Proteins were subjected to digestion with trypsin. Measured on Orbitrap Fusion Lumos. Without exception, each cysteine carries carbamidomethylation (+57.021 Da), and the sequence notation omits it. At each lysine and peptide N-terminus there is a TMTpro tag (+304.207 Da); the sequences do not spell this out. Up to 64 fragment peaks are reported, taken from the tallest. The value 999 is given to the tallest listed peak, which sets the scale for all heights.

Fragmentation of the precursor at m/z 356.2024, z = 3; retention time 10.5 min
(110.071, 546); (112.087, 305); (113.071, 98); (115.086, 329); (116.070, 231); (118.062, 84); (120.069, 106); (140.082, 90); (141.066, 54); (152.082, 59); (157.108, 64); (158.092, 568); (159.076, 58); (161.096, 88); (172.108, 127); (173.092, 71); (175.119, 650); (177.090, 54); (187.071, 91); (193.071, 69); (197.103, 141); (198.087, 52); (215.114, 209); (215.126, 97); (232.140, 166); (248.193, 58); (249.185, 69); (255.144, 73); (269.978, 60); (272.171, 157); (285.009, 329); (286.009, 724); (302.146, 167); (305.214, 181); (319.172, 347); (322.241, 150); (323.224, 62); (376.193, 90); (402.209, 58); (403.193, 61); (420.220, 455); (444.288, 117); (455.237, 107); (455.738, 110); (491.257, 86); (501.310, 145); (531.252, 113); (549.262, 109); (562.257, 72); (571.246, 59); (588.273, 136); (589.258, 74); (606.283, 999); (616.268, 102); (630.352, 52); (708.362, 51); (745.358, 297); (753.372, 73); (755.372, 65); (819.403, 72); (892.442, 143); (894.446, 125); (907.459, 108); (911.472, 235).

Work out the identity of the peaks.
imm. R-17 at 112.087, y_1-18 at 157.108, y_1-17 at 158.092, y_1 at 175.119, y_2-17 at 215.114, y_2 at 232.140, y_3-17 at 302.146, cleaved tag at 305.214, y_3 at 319.172, y_4-18 at 402.209, y_4-17 at 403.193, y_4 at 420.220, b_2-17 at 501.310, y_5-18 at 531.252, y_5 at 549.262, y_6-18 at 588.273, y_6-17 at 589.258, y_6 at 606.283, b_3-17 at 630.352

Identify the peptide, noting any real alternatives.
RGETSGR (very strong, 99%)

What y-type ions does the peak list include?
y1, y2, y3, y4, y5 and y6.

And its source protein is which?
Adenylate kinase isoenzyme 1 (Ak1, Q9R0Y5), residues 132 to 138.